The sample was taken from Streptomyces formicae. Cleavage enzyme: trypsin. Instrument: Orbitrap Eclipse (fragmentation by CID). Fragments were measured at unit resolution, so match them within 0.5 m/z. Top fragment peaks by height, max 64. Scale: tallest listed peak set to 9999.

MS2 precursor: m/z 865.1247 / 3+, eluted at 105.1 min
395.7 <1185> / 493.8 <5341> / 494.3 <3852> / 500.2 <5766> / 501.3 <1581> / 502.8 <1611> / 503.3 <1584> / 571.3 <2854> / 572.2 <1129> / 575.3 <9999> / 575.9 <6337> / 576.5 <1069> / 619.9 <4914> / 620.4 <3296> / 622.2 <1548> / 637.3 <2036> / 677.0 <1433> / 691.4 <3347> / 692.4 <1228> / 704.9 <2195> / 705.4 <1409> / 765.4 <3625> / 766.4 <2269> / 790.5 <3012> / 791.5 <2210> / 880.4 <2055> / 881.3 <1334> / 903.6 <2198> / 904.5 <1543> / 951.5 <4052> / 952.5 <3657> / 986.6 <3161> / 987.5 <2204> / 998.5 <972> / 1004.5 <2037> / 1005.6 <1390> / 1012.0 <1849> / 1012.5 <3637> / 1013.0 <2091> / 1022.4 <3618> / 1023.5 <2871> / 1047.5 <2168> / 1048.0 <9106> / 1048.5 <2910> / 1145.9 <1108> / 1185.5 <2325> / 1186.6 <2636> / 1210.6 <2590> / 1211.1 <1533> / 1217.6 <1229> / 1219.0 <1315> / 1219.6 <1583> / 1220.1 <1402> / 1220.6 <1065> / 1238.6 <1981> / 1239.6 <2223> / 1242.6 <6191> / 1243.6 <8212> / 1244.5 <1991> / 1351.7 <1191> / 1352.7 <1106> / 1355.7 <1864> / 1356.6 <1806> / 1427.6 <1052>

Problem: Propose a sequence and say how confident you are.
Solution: (tmtpro)-SLADVLTYAIGYAADGHAPVER (0.99)

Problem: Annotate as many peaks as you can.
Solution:
b18++	1048.0
y12	1242.6
y4	500.2
y9	951.5
b17++	1012.5
y7	765.4
y10	1022.4
b4	691.4
b7-H2O	986.6
b5	790.5
y10 13C	1023.5
y5	571.3
b21++ or a9	1210.6
y11	1185.5
y7 13C	766.4
b7-H2O 13C	987.5
b6	903.6
b11++ or y14-H2O++	704.9
y8	880.4
y10-H2O or b7	1004.5
b9	1238.6
y13	1355.7
y13 13C	1356.6
y4 13C	501.3
b6 13C	904.5
y8 13C	881.3
b4 13C	692.4
b10	1351.7
y5 13C	572.2
b20++	1145.9
b10 13C	1352.7

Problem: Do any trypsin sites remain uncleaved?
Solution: No, none.